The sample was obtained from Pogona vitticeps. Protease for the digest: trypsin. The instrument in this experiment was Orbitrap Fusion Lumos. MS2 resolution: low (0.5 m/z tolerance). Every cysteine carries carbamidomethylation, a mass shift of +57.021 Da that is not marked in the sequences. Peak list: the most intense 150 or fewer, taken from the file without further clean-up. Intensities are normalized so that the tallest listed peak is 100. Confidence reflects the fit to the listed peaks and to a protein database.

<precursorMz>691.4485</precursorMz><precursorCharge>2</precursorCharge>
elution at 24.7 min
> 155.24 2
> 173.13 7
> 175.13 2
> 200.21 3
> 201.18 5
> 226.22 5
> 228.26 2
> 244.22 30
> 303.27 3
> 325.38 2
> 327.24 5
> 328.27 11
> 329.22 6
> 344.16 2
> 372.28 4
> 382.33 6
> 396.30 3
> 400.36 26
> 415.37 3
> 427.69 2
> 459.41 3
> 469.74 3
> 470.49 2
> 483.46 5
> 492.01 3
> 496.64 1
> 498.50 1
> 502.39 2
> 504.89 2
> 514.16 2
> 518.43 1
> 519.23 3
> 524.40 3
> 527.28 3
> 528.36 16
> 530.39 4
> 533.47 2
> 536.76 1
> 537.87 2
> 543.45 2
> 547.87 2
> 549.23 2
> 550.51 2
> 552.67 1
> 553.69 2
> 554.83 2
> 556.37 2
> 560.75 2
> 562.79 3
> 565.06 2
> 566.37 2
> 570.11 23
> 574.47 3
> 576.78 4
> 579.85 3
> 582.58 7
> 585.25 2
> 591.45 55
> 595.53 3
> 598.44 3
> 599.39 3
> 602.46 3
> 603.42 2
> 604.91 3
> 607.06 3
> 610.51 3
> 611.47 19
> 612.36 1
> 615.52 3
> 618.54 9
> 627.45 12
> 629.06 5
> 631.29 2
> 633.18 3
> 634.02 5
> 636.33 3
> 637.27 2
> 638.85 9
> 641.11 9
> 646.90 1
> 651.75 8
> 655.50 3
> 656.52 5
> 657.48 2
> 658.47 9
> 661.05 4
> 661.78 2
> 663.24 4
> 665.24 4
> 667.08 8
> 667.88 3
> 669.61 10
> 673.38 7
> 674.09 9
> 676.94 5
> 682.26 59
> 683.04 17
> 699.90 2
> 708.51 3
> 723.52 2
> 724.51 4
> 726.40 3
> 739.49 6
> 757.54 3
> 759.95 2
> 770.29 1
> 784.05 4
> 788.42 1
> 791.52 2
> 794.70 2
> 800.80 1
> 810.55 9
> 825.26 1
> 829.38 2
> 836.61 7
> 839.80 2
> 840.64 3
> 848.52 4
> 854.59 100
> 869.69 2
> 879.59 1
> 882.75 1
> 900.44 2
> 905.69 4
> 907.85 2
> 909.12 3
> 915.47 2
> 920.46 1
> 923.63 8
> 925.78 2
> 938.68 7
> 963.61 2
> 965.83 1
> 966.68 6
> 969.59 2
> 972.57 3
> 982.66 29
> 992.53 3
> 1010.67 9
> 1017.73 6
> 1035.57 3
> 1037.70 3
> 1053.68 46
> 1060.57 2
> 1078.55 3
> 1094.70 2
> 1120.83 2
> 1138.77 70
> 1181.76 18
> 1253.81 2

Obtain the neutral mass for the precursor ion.
From (m/z − 1.00728) × 2 we get 1380.882 Da.

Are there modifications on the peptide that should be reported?
None to report.

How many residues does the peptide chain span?
Number of residues: 13.

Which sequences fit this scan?
TVKAKPVKASKPK, 99%

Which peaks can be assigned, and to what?
173.13: a2, 201.18: b2, 226.22: y2-H2O, 244.22: y2, 382.33: b4-H2O, 400.36: b4, 459.41: y4, 528.36: b5, 530.39: y5, 570.11: b11++, 591.45: y11++, 618.54: b12++, 641.11: y12++, 658.47: y6, 682.26: parent-H2O++, 724.51: b7, 739.49: y7-H2O, 757.54: y7, 836.61: y8-H2O, 854.59: y8, 905.69: b9-H2O, 923.63: b9, 982.66: y9, 1010.67: b10, 1053.68: y10, 1120.83: b11-H2O, 1138.77: b11, 1181.76: y11

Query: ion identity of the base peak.
m/z 854.59 represents y8, namely the last 8 residues (PVKASKPK), charge 1+.

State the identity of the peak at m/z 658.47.
It is y6 at m/z 658.47: the last 6 residues (KASKPK), charge 1+.

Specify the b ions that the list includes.
b2, b4, b5, b7, b9, b10, b11 and b12.